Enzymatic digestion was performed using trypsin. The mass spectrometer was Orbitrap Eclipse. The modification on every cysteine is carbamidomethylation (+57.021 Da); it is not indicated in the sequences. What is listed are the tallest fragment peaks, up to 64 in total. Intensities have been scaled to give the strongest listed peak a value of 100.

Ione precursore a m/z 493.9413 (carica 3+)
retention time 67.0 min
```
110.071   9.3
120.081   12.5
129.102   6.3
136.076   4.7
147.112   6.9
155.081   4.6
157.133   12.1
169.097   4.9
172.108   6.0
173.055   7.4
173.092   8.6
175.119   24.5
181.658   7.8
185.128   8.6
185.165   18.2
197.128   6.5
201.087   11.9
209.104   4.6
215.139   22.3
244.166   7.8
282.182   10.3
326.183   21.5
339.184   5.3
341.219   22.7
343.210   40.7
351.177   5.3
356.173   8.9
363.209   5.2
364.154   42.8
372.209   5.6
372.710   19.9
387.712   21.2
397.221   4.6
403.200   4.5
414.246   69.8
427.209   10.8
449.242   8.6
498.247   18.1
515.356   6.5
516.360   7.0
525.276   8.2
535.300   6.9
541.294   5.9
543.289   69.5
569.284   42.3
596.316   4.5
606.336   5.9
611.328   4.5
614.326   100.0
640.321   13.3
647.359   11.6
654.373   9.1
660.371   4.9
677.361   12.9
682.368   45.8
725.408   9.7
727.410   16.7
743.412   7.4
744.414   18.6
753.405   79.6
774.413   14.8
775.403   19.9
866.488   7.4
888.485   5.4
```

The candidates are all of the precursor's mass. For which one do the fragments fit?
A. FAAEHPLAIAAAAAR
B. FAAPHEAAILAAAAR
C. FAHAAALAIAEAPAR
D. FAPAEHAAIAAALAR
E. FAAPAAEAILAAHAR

Candidate C: FAHAAALAIAEAPAR.

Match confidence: 99%
Peak annotations:
110.07	imm(H)
120.08	imm(F)
157.13	internal AL-CO
169.10	internal AP
172.11	y3++
173.09	internal AE-CO
175.12	y1+
185.13	internal AL
201.09	internal AE
209.10	internal AH
326.18	y3-NH3+
343.21	y3+
351.18	internal AHAA
356.17	b3+
397.22	y4-NH3+
414.25	y4+
427.21	b4+
498.25	b5+
525.28	y5-H2O+
543.29	y5+
569.28	b6+
596.32	y6-H2O+
614.33	y6+
654.37	a7+
682.37	b7+
725.41	a8+
727.41	y7+
753.41	b8+
866.49	b9+